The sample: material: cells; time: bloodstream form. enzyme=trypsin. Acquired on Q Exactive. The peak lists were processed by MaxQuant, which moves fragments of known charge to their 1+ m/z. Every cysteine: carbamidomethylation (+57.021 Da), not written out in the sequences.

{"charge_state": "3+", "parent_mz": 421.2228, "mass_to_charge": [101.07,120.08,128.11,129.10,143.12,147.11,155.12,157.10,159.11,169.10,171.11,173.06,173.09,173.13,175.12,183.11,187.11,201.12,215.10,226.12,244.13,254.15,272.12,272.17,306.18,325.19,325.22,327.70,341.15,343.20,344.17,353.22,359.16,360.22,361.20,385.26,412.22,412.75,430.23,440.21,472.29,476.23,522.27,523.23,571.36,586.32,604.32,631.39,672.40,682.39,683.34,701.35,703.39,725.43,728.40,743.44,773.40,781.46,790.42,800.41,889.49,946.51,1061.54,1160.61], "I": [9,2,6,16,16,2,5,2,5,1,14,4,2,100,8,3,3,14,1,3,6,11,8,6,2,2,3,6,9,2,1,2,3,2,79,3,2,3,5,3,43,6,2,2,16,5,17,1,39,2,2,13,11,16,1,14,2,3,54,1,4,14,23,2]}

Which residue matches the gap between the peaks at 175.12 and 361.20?
The step is 186.08; tryptophan (W) has residue mass 186.08 and matches it.

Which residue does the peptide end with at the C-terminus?
R = arginine.

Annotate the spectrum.
175.12 = y1, 361.20 = y2, 476.23 = y3, 604.32 = y4, 703.39 = y5, 790.42 = y6, 889.49 = y7, 946.51 = y8, 1061.54 = y9, 1160.61 = y10, 201.12 = b2, 344.17 = y2-17, 773.40 = y6-17, 522.27 = y9-18(2+), 183.11 = b2-18, 173.13 = a2, 129.10 = int GV-28, 157.10 = int GV, 159.11 = int VS-28, 169.10 = int VS-18, 173.06 = int DG, 187.11 = int VS, 215.10 = int VD, 244.13 = int KD, 272.12 = int VDG, 343.20 = int VKD, 359.16 = int DGVS, 430.23 = int SVKD

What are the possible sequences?
1) TVDGVSVKDWR 0.99

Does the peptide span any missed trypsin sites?
1, namely after K8.

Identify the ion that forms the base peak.
You are looking at a2 at m/z 173.13, which corresponds to the first 2 residues (TV), charge 1+, minus CO.